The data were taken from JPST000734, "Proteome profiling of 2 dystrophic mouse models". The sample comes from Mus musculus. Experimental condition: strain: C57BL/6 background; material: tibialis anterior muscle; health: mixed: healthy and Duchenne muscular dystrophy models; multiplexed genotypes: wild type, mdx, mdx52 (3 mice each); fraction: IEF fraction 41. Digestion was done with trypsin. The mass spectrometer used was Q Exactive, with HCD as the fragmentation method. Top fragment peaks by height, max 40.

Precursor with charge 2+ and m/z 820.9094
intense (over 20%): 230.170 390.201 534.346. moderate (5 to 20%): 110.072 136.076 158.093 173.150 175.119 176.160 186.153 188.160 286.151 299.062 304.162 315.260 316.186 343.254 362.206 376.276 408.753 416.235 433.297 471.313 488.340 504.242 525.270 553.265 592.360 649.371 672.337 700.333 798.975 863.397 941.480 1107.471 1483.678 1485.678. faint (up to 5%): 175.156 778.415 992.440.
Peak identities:
* 136.076 = immonium Y
* 230.170 = whole tag
* 316.186 = y4-H2O++
* 362.206 = a1
* 376.276 = y1
* 390.201 = b1
* 433.297 = y2
* 525.270 = a2
* 534.346 = y3
* 553.265 = b2
* 649.371 = y4
* 672.337 = a3
* 700.333 = b3
* 778.415 = y5
* 863.397 = b4
* 941.480 = y6
* 992.440 = b5
* 1107.471 = b6
Proposed peptides: {"[TMT6plex]-C[Carbamidomethyl]YFYEDTGK[TMT6plex]": "99%"}
Modified residues: a TMT 6/10/11-plex tag on the N-terminus, carbamidomethylation on C1 and a TMT 6/10/11-plex tag on K9; Calculated monoisotopic mass: 1639.7958 Da; Cleavages seen: 8 of 8; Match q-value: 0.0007; Order not fixed by the main ion series: none